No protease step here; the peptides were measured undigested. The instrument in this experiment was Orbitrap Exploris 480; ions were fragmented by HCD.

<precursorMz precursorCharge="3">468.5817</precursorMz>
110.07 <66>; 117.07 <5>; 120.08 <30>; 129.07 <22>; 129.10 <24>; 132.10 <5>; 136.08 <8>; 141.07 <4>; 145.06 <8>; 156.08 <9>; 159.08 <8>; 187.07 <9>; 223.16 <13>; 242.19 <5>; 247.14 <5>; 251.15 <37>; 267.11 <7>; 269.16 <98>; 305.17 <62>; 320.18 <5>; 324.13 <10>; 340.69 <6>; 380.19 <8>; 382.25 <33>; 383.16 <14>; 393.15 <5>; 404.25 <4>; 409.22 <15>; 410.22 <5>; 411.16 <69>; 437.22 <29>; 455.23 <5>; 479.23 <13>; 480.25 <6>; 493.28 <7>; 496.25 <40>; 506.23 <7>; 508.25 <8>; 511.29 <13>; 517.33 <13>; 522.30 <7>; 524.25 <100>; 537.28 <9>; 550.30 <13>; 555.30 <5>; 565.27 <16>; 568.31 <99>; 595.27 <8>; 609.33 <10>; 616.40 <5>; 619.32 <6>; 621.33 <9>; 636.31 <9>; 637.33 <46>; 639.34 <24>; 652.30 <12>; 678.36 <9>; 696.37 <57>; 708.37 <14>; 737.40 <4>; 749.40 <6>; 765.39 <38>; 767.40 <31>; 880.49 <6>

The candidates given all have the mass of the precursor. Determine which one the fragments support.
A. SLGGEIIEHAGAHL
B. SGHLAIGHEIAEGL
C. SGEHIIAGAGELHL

SGEHIIAGAGELHL, option C.

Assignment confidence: 0.99
Annotated peaks:
110.07: H immonium
117.07: a2
129.07: int. AG
132.10: y1
145.06: b2
159.08: int. GE-CO
187.07: int. GE
247.14: y4-H2O^2
251.15: y2-H2O
267.11: int. EH
269.16: y2
320.18: y6^2
324.13: int. GEH
380.19: int. EHI
382.25: y3
393.15: b4-H2O
411.16: b4
437.22: int. GEHI
493.28: y4-H2O
496.25: a5
506.23: b5-H2O
511.29: y4
524.25: b5
550.30: y5-H2O
568.31: y5
609.33: a6
619.32: b6-H2O
621.33: y6-H2O
637.33: b6
639.34: y6
678.36: y7-H2O
696.37: y7
708.37: b7
737.40: a8
749.40: y8-H2O
765.39: b8
767.40: y8
880.49: y9